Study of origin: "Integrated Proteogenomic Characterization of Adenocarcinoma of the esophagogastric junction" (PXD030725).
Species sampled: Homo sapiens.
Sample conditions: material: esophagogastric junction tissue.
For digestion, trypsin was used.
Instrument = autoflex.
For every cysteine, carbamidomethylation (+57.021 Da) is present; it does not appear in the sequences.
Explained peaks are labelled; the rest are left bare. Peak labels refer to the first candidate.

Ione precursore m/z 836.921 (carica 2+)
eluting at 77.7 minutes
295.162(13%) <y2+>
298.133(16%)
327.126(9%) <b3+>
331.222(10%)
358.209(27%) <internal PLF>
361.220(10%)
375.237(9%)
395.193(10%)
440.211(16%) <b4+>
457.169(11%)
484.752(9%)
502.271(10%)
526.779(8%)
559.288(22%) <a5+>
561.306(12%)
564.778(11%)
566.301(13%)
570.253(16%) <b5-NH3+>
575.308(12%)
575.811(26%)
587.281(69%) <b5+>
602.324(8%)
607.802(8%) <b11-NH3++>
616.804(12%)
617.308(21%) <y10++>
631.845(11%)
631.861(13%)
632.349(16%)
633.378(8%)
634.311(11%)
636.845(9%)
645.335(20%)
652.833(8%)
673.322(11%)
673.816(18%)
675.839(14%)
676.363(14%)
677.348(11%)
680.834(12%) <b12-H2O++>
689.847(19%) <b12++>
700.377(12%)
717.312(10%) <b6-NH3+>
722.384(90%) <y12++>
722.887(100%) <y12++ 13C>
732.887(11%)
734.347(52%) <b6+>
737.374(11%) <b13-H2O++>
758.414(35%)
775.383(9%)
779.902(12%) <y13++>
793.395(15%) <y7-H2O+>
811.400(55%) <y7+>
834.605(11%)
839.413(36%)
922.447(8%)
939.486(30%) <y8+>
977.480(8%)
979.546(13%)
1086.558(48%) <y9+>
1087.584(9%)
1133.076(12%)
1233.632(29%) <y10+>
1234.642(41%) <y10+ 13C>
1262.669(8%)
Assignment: NDPLFFKPGSQFLY - near certain, 99%
Modifications: none
Calculated mass: 1671.8297 Da
Bond coverage: 8 of 13
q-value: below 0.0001
Source protein: Serine beta-lactamase-like protein LACTB, mitochondrial (LACTB, P83111)
Species: Homo sapiens